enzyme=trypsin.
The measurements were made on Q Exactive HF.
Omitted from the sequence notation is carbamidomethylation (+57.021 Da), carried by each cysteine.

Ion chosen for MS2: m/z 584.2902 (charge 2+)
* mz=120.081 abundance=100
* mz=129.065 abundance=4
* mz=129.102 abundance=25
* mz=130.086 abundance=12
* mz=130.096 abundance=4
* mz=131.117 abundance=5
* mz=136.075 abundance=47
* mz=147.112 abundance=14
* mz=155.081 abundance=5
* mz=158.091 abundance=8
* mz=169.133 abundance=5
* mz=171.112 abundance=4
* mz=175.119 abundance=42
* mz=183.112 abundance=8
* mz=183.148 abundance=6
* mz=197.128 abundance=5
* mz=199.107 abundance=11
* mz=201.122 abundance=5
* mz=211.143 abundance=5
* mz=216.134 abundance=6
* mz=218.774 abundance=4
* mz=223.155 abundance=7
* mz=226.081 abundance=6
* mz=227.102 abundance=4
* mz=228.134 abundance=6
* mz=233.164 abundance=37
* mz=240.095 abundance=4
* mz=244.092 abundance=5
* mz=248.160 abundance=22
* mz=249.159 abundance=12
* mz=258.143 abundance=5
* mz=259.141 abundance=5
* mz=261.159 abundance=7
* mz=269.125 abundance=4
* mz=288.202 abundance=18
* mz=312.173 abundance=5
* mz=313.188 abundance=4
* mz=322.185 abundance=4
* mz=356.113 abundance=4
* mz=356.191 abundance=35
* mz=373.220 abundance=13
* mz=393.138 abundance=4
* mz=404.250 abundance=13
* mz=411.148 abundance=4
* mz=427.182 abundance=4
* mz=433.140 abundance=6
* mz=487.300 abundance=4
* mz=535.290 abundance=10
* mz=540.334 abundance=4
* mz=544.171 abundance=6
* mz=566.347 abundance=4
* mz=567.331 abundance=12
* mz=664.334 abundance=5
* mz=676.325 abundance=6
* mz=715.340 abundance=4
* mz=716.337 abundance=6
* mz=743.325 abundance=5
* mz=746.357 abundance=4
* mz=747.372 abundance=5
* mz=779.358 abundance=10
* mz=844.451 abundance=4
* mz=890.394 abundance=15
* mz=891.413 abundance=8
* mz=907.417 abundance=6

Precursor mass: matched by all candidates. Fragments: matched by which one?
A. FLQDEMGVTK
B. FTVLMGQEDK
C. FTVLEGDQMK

A, which is FLQDEMGVTK.

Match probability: 0.99
Explained peaks: 147.112 (y1), 248.160 (y2), 404.250 (y4), 535.290 (y5), 664.334 (y6), 779.358 (y7), 907.417 (y8), 261.159 (b2), 129.102 (y1-H2O), 130.086 (y1-NH3), 259.141 (y5-H2O^2), 890.394 (y8-NH3), 233.164 (a2), 258.143 (internal GVT), 433.140 (internal DEMG), 120.081 (imm F)